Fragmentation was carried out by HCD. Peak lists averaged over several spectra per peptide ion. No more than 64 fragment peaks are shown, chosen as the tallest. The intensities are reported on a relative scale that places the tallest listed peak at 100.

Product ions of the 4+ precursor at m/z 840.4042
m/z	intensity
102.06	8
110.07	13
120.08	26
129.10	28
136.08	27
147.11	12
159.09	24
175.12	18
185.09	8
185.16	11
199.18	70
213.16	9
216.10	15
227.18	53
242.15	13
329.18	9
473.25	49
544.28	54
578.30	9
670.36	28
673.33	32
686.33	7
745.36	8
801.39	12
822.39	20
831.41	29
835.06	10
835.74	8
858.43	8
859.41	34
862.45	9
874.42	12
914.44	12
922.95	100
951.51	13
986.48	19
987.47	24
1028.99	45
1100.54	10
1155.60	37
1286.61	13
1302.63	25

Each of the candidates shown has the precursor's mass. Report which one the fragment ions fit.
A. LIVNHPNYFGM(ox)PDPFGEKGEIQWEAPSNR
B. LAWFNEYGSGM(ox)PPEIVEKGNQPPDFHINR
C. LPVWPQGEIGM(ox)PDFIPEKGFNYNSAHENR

Result: A, LIVNHPNYFGM(ox)PDPFGEKGEIQWEAPSNR. Ion matches (b and y): 17 for A, 4 for B and 1 for C.

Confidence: firm, 99%
Ion assignments:
  102.06 E immonium
  110.07 H immonium
  120.08 F immonium
  136.08 Y immonium
  159.09 W immonium
  175.12 y1
  185.09 internal PS
  185.16 internal IV-CO
  199.18 a2
  213.16 internal IV
  227.18 b2
  242.15 internal IQ
  473.25 y4
  544.28 y5
  578.30 b10^2+
  673.33 y6
  686.33 y18^3+
  859.41 y7
  874.42 y15^2+
  914.44 y16-NH3^2+
  922.95 y16^2+
  951.51 b8
  987.47 y8
  1028.99 y18^2+
  1100.54 y9
  1155.60 b10
  1286.61 y11
  1302.63 b11